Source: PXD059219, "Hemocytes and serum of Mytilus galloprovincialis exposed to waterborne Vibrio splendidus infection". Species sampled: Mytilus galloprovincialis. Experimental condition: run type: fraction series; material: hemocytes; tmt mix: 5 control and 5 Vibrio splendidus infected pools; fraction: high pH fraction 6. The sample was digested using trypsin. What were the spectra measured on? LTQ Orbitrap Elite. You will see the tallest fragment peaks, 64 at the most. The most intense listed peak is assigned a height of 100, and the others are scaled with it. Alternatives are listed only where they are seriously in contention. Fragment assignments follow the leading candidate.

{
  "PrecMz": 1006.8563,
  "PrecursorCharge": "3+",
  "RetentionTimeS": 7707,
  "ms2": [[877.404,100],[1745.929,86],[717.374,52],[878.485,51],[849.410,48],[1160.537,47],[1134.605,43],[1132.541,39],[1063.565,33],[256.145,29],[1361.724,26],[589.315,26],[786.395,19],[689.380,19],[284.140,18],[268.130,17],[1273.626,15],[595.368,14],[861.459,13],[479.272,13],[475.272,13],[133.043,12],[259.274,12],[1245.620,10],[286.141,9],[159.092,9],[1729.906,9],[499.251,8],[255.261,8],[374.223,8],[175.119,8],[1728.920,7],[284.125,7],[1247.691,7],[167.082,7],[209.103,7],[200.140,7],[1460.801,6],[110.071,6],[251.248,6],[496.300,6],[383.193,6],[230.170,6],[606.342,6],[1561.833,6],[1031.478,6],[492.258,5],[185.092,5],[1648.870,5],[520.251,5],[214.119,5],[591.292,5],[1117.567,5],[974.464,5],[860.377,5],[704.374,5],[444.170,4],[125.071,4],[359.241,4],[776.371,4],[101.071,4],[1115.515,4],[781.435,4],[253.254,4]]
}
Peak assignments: 175.119 -> y1 +R | 359.241 -> y3 +AL | 496.300 -> y4 +H | 595.368 -> y5 +V | 781.435 -> y7 +GE | 878.485 -> y8 +P | 1063.565 -> y10 +GQ | 1134.605 -> y11 +A | 1247.691 -> y12 +I | 1361.724 -> y13 +N | 1460.801 -> y14 +V | 1561.833 -> y15 +T | 1648.870 -> y16 +S | 1745.929 -> y17 +P | 374.223 -> b2 +[TMT6plex]-SG | 475.272 -> b3 +T | 589.315 -> b4 +N | 717.374 -> b5 +Q | 877.404 -> b6 +C[Carbamidomethyl] | 974.464 -> b7 +P | 1160.537 -> b8 +W | 1273.626 -> b9 +I | 479.272 -> y4-NH3 | 861.459 -> y8-NH3 | 1117.567 -> y11-NH3 | 1728.920 -> y17-NH3 | 860.377 -> b6-NH3 | 689.380 -> a5 | 849.410 -> a6 | 1132.541 -> a8 | 1245.620 -> a9 | 167.082 -> PS-H2O internal | 185.092 -> PS internal | 209.103 -> HA internal | 214.119 -> VN internal | 256.145 -> PW-CO internal | 268.130 -> PST-H2O internal | 284.125 -> PGE internal | 284.140 -> PW internal | 286.141 -> PST internal | 383.193 -> PGEV internal | 444.170 -> C[Carbamidomethyl]PW internal | 499.251 -> PSTVN internal | 520.251 -> PGEVH internal | 591.292 -> PGEVHA internal | 101.071 -> imm. Q | 110.071 -> imm. H | 133.043 -> imm. C(cam) | 159.092 -> imm. W | 230.170 -> tag ion
Likeliest peptide: [TMT6plex]-SGTNQC[Carbamidomethyl]PWIPSTVNIAGQPGEVHALR
Confidence in the match: firm
Next best: nothing close
Mods: a TMT 6/10/11-plex tag on the N-terminus and carbamidomethylation on C6 | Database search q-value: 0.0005 | Protein match: NAD(P)H oxidase (H2O2-forming) (MGAL_10B003361, A0A8B6EV54) | Measured neutral mass: 3017.547 Da